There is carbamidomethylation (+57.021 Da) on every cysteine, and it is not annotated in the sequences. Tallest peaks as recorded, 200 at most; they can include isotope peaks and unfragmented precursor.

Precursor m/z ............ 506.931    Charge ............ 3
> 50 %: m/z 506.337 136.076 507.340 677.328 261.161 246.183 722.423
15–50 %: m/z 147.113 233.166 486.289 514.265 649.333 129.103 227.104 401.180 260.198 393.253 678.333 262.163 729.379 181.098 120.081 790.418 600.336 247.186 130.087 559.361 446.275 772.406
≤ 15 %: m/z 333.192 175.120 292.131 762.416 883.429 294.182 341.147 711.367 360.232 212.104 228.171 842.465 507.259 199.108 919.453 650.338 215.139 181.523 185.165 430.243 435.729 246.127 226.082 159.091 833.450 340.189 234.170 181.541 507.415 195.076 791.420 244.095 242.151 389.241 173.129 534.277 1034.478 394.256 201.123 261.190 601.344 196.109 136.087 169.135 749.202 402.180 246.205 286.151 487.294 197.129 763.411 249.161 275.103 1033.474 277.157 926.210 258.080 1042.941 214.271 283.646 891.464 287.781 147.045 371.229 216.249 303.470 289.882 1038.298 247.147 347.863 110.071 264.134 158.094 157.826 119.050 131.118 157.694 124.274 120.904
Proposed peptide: ERDLYLENPEIK
Posterior probability: 99%
Modifications: none
Formula: C67H107N17O23
Calculated monoisotopic mass: 1517.7726 Da
Bond coverage: 10 of 11
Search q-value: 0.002
Source protein: Protein-glutamine gamma-glutamyltransferase 2 (Tgm2, P21981)
Protein positions: 578-589
Organism: Mus musculus
Order not shown by the fragments: E1-R2
Fragment ions:
129.103 → y(1)-18
130.087 → y(1)-17
136.076 → imm Y
147.113 → y(1)
260.198 → y(2)
286.151 → b(2)
340.189 → internal PEI
341.147 → internal ENP
371.229 → y(3)-18
389.241 → y(3)
401.180 → b(3)
402.180 → b(3)+i
486.289 → y(4)
487.294 → y(4)+i
514.265 → b(4)
600.336 → y(5)
601.344 → y(5)+i
649.333 → a(5)
650.338 → a(5)+i
677.328 → b(5)
678.333 → b(5)+i
711.367 → y(6)-18
729.379 → y(6)
762.416 → a(6)
772.406 → b(6)-18
790.418 → b(6)
791.420 → b(6)+i
842.465 → y(7)
891.464 → a(7)
919.453 → b(7)

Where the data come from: The analysed material came from Mus musculus. Conditions of this sample: material: liver extracellular matrix scaffold; genotype: wild type (Mfap2+/+ littermate); treatment: carbon tetrachloride (CCl4) injection; time: 8 weeks of CCl4; extract: decellularized insoluble matrix, in-solution digest. The digestion used trypsin. How were the spectra acquired? On LTQ Orbitrap Elite, using HCD.